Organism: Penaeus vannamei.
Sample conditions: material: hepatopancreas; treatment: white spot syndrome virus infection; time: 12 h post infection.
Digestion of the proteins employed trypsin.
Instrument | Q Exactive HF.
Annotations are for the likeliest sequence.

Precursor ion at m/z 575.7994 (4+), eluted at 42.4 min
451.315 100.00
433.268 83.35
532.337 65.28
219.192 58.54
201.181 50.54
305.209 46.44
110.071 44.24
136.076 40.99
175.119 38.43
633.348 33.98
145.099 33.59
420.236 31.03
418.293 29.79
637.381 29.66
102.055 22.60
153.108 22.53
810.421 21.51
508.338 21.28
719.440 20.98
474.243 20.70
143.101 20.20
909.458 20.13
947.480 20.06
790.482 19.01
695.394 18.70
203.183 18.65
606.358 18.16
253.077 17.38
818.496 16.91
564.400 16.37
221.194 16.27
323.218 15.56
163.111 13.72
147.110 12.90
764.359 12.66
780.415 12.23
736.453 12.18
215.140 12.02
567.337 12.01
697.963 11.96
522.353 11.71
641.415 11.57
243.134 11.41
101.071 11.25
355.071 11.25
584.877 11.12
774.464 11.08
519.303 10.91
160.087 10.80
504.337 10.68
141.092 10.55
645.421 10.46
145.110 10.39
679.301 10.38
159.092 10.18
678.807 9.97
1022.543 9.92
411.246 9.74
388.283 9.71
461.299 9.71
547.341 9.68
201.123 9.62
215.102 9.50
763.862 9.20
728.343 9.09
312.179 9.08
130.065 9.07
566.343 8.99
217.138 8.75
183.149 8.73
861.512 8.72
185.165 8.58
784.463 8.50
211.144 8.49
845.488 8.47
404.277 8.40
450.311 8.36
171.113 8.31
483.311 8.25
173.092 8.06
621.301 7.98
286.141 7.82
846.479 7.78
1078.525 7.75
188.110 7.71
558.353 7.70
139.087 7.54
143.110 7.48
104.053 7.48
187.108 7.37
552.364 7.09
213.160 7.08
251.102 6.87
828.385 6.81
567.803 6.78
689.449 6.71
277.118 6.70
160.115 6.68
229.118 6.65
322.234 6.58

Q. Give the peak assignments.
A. b1 at 433.268 | b2 at 532.337 | imm. H at 110.071 | imm. Y at 136.076 | y1 at 175.119 | imm. E at 102.055 | y7 at 810.421 | y8^2 at 474.243 | y8 at 947.480 | y6 at 695.394 | y13^2 M+1 at 764.359 | y5 at 567.337 | imm. Q at 101.071 | b4 at 774.464 | a2 at 504.337 | b3 at 645.421 | y11^2 at 678.807 | y3 at 411.246 | y13^2 at 763.862 | y12^2 at 728.343 | y2 at 312.179 | y10^2 at 621.301 | internal AVD at 286.141 | y9 at 1078.525 | imm. M at 104.053 | y14^2 at 828.385

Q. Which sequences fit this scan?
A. (itraq8)-QVLEAVDYMHDQGVVHR
Match confidence: confident

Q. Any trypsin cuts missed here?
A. No missed cleavages.

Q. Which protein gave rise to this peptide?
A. Calcium/calmodulin-dependent protein kinase type 1 (CaMKI, A0A1B1XVA1), residues 136 to 152 (shared; other genes: 1).